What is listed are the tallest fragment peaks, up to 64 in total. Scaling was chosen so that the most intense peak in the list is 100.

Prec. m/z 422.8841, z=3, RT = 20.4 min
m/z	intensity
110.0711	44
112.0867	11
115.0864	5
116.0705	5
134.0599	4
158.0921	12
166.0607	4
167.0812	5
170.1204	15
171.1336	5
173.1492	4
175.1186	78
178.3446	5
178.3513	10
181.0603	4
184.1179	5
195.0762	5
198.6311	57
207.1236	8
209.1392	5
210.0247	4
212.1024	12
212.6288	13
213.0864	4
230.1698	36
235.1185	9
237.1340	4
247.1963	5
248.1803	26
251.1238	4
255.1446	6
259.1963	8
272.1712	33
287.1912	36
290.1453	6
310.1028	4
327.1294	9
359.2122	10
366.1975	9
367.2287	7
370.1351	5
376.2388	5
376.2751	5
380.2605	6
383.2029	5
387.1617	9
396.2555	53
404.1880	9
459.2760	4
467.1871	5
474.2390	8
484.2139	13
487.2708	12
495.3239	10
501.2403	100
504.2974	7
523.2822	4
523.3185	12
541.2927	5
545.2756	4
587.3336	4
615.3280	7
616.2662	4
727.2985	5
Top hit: [+229.1629]-GHVQDPNDR (0.99)
Mods: a TMT 6/10/11-plex tag on the N-terminus; Formula: C49[13C]4H84N17[15N]O18; Precursor error: -0.9 ppm; Intensity explained: 59%; Bond coverage: 8 of 8; Neutral mass: 1265.630 Da
Matched peaks: 501.2403 [y4], 175.1186 [y1], 396.2555 [a2], 110.0711 [immonium H], 230.1698 [cleaved tag], 287.1912 [b1], 212.6288 [b2(2+)], 484.2139 [y4-NH3], 212.1024 [int(PN)], 158.0921 [y1-NH3], 523.3185 [b3], 112.0867 [immonium R-NH3], 495.3239 [a3], 327.1294 [int(DPN)], 387.1617 [y3-NH3], 404.1880 [y3], 259.1963 [a1], 290.1453 [y2], 727.2985 [y6-NH3], 209.1392 [int(HV-CO)], 213.0864 [int(DP)], 237.1340 [int(HV)], 616.2662 [y5], 251.1238 [y4(2+)]

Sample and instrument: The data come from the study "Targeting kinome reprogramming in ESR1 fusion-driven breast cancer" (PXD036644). The study's record names Homo sapiens and Mus musculus. Enzymatic digestion was performed using trypsin. The measurements used LTQ Orbitrap as the mass spectrometer and HCD for fragmentation.